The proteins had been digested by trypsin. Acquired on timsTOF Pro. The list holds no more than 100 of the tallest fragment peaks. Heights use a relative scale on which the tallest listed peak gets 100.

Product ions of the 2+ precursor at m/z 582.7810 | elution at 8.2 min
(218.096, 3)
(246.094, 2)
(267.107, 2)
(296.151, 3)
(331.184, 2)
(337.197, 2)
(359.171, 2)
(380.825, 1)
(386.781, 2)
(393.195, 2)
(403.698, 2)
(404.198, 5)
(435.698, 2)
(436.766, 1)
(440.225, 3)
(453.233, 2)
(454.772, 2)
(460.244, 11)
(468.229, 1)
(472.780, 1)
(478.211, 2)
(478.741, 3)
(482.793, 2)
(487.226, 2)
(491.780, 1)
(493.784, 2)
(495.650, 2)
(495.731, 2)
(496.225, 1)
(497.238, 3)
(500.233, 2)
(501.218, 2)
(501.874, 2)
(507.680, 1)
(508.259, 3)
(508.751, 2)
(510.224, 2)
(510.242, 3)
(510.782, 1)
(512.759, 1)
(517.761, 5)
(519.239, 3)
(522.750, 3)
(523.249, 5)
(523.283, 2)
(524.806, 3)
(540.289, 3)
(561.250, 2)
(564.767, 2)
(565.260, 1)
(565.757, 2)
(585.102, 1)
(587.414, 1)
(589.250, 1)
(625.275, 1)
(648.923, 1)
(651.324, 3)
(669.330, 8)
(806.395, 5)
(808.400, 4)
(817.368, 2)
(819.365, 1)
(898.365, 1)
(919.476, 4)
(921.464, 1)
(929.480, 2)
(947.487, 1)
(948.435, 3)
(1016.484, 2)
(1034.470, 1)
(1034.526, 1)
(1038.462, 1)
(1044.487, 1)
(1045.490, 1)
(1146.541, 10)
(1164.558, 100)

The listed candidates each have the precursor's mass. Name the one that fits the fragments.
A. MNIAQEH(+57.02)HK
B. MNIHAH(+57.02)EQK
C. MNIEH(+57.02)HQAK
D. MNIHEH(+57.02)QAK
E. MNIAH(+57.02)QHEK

MNIHEH(+57.02)QAK, candidate D.

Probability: 90%
Peaks accounted for:
218.096 a2
246.094 b2
331.184 a3
359.171 b3
403.698 y6(2+)
460.244 y7(2+)
496.225 b4
501.218 b8-NH3(2+)
508.259 y8-H2O(2+)
508.751 y8-NH3(2+)
540.289 y4
589.250 int(HEH(+57.02)Q)
625.275 b5
651.324 y5-H2O
669.330 y5
806.395 y6
819.365 b6
919.476 y7
1016.484 y8-NH3
1164.558 p